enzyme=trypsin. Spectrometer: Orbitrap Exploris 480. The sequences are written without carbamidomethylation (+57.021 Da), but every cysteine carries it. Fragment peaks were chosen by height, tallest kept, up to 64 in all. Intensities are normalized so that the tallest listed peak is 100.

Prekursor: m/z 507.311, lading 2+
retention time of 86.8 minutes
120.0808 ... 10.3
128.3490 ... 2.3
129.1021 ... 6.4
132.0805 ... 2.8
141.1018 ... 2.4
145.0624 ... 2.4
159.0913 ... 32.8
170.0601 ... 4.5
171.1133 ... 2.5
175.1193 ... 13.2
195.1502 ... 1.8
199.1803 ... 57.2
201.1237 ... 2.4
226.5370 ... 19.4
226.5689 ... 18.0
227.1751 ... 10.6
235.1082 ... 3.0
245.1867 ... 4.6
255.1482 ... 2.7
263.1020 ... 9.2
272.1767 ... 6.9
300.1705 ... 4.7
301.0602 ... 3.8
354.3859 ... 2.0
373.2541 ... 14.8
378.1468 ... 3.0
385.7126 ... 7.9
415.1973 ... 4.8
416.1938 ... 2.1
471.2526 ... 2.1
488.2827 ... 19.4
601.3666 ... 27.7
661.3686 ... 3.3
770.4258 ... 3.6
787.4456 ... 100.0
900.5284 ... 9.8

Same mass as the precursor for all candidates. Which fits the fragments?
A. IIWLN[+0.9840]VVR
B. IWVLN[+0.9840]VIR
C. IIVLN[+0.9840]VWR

A, that is, IIWLN[+0.9840]VVR. Ion matches (b and y): 7 for A, 3 for B and 4 for C.

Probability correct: 99%
Assignments:
m/z 159.0913: Imm-W
m/z 175.1193: y1
m/z 199.1803: a2
m/z 227.1751: b2
m/z 272.1767: internal-IW-CO
m/z 300.1705: internal-IW
m/z 373.2541: y3
m/z 385.7126: y6-NH3++
m/z 415.1973: internal-WLN[+0.9840]
m/z 471.2526: y4-NH3
m/z 488.2827: y4
m/z 601.3666: y5
m/z 770.4258: y6-NH3
m/z 787.4456: y6
m/z 900.5284: y7